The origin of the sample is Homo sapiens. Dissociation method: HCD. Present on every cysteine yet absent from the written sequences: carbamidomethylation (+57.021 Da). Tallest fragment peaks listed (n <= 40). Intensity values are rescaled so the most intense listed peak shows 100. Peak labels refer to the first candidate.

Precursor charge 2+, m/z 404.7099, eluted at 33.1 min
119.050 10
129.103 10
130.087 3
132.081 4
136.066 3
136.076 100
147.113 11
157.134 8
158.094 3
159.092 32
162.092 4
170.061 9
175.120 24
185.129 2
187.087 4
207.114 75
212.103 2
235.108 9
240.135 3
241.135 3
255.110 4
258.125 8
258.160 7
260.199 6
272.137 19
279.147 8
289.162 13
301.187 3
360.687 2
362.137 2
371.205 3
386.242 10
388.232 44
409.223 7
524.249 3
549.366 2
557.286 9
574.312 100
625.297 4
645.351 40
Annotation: y1 at 175.12, y2 at 289.16, y3 at 388.23, y4 at 574.31, y5 at 645.35, b2 at 235.11, y1-NH3 at 158.09, y2-NH3 at 272.14, y3-NH3 at 371.21, y4-NH3 at 557.29, y4-NH3(2+) at 279.15, a2 at 207.11, AW internal at 258.13, imm. Y at 136.08, imm. W at 159.09
Peptide: YAWVNR
Certainty: near certain
Other contenders: nothing close
PTMs: none | Formula: C38H53N11O9 | Theoretical neutral mass: 807.4028 Da | Matched intensity: 79% | Backbone bonds with an ion: 5 of 5 | Species: Homo sapiens | Neutral mass: 807.405 Da | Order not shown by the fragments: none